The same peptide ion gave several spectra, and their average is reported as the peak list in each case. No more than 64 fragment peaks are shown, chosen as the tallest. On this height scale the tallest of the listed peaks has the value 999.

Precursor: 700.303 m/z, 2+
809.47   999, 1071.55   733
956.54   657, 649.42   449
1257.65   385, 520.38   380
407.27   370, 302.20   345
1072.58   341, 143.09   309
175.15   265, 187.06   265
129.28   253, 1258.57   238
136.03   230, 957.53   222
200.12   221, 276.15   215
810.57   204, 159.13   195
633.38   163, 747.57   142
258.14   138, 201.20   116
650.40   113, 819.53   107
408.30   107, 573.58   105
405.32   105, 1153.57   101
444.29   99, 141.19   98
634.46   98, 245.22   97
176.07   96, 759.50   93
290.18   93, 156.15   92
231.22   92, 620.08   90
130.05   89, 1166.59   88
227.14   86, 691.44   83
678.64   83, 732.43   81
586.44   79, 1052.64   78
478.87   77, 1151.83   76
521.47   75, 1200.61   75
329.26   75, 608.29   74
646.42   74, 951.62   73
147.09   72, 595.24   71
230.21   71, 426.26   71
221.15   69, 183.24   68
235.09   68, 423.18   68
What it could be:
  AAGEDFC(cam)EIMTR	confident, 99%
Mods: carbamidomethylation on C7 | Elemental formula: C57H90N16O21S2 | Theoretical neutral mass: 1398.5908 Da
Identified fragments: 143.09 b2, 175.15 y1, 183.24 b3-NH3, 200.12 b3, 258.14 y2-H2O, 276.15 y2, 329.26 b4, 405.32 y6 2+, 407.27 y3, 408.30 y3 M+1, 426.26 b5-H2O, 444.29 b5, 478.87 y7 2+, 520.38 y4, 521.47 y4 M+1, 649.42 y5, 650.40 y5 M+1, 691.44 parent-H2O 2+, 809.47 y6, 810.57 y6 M+1, 956.54 y7, 957.53 y7 M+1, 1071.55 y8, 1072.58 y8 M+1, 1200.61 y9, 1257.65 y10, 1258.57 y10 M+1

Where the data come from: The sample was prepared from Zea mays. Peptides were fragmented with HCD. MS2 resolution: low (0.5 m/z tolerance).